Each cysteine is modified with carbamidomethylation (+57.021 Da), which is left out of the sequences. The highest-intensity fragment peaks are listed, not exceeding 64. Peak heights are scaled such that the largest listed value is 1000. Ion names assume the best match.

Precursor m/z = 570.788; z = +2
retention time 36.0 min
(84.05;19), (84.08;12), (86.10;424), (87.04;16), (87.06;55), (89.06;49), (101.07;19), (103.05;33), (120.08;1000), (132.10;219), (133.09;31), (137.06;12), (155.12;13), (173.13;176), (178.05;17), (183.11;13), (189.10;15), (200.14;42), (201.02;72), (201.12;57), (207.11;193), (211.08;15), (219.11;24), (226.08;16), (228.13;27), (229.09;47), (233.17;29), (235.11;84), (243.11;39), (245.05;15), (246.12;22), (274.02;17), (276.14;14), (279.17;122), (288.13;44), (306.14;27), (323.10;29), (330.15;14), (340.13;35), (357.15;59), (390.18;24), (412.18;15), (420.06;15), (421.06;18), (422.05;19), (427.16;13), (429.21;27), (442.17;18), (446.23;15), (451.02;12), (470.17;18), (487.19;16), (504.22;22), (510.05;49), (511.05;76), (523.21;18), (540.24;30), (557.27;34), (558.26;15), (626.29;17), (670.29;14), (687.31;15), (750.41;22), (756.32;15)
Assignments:
y_1 +I: 132.10
y_2 +F: 279.17
b_2 +SL: 201.12
b_4 +NN: 429.21
b_5 +Q: 557.27
b_2-H2O: 183.11
b_4-NH3: 412.18
b_5-NH3: 540.24
b_6-NH3: 687.31
a_2: 173.13
LN-CO internal: 200.14
SF-CO internal: 207.11
FA internal: 219.11
LN internal: 228.13
NN internal: 229.09
SF internal: 235.11
NQ internal: 243.11
QF internal: 276.14
FAS-H2O internal: 288.13
FAS internal: 306.14
NNQ internal: 357.15
NQF internal: 390.18
NNQF internal: 504.22
Imm-Q-NH3: 84.05
Imm-L/I: 86.10
Imm-N: 87.06
Imm-Q: 101.07
Imm-F: 120.08
Ranked matches:
* SLNNQFASFI (firm)
Chemical formula: C52H77N13O16
Monoisotopic mass: 1139.5611 Da
Share of listed intensity explained: 78%
Bond coverage: 5 of 9
Protein's organism: Homo sapiens
Precursor neutral mass: 1139.561 Da
Cleavage: one end was not made by the enzyme
Residues the ladder does not order: S1-L2, F6-S8

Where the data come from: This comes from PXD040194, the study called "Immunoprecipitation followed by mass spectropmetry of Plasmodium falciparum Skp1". Sample species: Plasmodium falciparum 3D7. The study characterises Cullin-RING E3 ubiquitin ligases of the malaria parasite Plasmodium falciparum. Digestion: trypsin. Spectra from Q Exactive HF, fragmentation method HCD.